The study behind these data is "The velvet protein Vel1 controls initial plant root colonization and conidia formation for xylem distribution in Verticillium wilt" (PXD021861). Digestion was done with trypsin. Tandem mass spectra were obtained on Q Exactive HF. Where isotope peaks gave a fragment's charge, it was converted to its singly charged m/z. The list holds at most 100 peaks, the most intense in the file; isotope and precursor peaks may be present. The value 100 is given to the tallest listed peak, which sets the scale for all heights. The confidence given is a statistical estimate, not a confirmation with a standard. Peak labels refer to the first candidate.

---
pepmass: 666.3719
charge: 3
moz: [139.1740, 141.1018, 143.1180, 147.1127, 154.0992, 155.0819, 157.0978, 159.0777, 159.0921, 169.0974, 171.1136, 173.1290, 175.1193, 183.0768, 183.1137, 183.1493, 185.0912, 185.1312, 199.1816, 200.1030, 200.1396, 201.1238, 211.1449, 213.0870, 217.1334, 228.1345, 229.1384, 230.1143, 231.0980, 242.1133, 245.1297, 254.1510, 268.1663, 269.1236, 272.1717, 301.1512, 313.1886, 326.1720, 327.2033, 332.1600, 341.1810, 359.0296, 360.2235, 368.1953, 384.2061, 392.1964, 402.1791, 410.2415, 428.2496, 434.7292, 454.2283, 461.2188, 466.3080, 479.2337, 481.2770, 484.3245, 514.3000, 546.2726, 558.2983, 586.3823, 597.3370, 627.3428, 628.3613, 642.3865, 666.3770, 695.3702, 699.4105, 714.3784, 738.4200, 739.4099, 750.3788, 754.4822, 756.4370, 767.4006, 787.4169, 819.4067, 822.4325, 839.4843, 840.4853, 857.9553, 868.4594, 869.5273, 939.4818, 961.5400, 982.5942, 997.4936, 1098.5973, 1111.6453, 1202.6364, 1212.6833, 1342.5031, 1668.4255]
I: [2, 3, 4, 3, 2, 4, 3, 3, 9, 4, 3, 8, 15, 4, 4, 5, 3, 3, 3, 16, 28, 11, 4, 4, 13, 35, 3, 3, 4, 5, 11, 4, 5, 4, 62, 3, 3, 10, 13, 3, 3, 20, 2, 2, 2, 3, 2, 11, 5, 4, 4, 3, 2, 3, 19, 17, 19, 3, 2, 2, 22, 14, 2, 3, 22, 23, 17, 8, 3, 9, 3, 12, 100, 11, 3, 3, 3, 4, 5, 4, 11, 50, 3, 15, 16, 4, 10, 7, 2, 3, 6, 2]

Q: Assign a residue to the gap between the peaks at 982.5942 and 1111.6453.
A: That is a gap of 129.0511, so it matches glutamate (E) (residue mass 129.0426).

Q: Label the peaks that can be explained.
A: 143.12 (int(AV-CO)); 157.10 (b1); 159.08 (int(SA)); 171.11 (int(AV)); 173.13 (int(VT-CO)); 175.12 (y1); 183.11 (int(VT-H2O)); 183.15 (int(PL-CO)); 200.10 (int(AQ)); 200.14 (a2); 201.12 (int(VT)); 211.14 (int(PL)); 213.09 (int(TE-H2O)); 228.13 (b2); 229.14 (b2 isotope); 231.10 (int(TE)); 301.15 (int(TAQ)); 327.20 (b3); 410.24 (b4-H2O); 428.25 (b4); 481.28 (b5-H2O); 484.32 (y4); 627.34 (b6); 666.38 (precursor+++); 699.41 (y6); 714.38 (b7); 738.42 (y7-H2O); 739.41 (y7-NH3); 756.44 (y7); 767.40 (b8-H2O); 868.46 (b9-H2O); 869.53 (y8); 982.59 (y9); 997.49 (b10-H2O); 1111.65 (y10); 1212.68 (y11)

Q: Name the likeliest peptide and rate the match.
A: [+57.0215]-VAVTAQSATELIGNTPLVR (prob. 90%)